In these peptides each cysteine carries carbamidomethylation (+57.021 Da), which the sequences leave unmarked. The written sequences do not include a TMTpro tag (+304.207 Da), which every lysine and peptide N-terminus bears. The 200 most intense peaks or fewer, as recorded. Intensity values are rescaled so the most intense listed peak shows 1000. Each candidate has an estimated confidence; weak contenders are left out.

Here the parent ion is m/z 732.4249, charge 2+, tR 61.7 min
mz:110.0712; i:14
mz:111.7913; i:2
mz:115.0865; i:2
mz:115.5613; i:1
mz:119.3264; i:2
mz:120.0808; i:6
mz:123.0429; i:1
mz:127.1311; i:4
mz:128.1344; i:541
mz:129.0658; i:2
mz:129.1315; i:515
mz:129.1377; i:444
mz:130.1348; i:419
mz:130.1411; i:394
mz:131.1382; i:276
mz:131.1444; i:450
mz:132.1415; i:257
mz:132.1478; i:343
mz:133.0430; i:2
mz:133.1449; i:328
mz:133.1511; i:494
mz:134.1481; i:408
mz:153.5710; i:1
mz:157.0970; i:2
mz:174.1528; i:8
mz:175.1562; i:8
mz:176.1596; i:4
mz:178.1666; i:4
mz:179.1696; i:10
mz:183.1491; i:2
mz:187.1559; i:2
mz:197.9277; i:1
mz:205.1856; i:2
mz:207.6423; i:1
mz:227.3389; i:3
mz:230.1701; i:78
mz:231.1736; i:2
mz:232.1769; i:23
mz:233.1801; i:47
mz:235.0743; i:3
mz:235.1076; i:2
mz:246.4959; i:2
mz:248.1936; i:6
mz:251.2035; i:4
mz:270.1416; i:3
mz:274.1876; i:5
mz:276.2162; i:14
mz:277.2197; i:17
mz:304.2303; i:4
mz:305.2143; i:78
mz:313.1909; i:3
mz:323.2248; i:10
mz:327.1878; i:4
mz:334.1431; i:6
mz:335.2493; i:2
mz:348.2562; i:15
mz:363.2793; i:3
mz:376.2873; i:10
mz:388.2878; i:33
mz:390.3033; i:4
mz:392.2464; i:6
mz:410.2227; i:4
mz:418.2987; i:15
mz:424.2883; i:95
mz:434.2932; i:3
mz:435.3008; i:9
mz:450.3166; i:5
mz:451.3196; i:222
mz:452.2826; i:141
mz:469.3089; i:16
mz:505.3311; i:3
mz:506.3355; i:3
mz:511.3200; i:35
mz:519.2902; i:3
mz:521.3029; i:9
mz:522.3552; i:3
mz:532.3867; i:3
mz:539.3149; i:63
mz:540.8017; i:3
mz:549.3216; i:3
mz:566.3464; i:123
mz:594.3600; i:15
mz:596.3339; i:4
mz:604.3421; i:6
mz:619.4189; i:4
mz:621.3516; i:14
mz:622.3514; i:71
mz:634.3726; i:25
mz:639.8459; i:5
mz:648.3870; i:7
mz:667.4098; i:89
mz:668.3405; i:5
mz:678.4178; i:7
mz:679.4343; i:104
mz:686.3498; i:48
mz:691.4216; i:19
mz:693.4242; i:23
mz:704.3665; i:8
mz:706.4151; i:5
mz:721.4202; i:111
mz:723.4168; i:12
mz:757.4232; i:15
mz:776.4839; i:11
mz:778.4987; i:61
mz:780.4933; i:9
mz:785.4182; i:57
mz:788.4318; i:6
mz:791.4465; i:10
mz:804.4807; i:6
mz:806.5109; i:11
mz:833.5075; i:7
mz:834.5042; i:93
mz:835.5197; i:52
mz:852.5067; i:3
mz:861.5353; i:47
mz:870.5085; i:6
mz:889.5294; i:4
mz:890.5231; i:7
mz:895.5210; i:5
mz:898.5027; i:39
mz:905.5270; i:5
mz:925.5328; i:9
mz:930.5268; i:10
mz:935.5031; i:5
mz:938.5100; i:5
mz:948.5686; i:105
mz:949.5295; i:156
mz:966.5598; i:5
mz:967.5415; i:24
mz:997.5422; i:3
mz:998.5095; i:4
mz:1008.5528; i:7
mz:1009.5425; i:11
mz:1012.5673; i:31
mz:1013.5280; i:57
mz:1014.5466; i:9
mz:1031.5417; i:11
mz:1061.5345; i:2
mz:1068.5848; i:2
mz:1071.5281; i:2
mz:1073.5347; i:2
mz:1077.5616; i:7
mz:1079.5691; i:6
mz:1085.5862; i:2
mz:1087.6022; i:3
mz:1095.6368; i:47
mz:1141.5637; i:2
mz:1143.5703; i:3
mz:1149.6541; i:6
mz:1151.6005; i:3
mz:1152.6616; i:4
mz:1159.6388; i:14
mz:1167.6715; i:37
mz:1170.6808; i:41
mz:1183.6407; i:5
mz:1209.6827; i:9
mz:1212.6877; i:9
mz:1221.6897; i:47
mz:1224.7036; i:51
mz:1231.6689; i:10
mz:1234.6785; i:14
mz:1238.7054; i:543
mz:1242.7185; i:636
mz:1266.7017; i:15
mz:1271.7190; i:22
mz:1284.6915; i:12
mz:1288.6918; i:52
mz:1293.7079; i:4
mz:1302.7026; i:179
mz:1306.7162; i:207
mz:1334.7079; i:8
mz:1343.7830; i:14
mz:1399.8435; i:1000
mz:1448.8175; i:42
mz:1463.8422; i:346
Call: FSM[+15.9949]VIDK (99%)
Precursor mass error: +0.1 ppm
Backbone bonds with an ion: 6 of 6
From protein: Peroxiredoxin-5, mitochondrial (Prdx5, Q9R063)
Location: 180-186
Residues whose order the peaks leave open: none
Peak identities: y1 451.3196 | y2 566.3464 | y3 679.4343 | y4 778.4987 | y5 925.5328 | y6 1012.5673 | b1 452.2826 | b2 539.3149 | b3 686.3498 | b4 785.4182 | b5 898.5027 | b6 1013.5280 | y1-17 434.2932 | y2-17 549.3216 | y5-64 861.5353 | y6-64 948.5686 | b2-18 521.3029 | b3-64 622.3514 | b3-18 668.3405 | b4-64 721.4202 | b5-64 834.5042 | b6-64 949.5295 | a1 424.2883 | a2 511.3200 | a4 757.4232 | a5 870.5085 | precursor-18^2+ 723.4168 | precursor 1463.8422 | F immonium 120.0808 | tag ion 305.2143 | reporter 127.1311 | reporter 128.1344 | reporter 129.1315 | reporter 129.1377 | reporter 130.1348 | reporter 130.1411 | reporter 131.1382 | reporter 131.1444 | reporter 132.1415 | reporter 132.1478 | reporter 133.1449 | reporter 133.1511 | reporter 134.1481

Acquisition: Sample source (organism): Rattus norvegicus. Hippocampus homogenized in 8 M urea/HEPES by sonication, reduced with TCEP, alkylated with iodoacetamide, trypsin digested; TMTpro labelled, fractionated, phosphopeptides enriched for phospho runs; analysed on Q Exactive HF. Experimental condition: material: hippocampus; time: aged (70 weeks old at start); tmt mix: ethanol gavage and water gavage rats; fraction: 10. Digestion: trypsin. Data were collected on Q Exactive HF.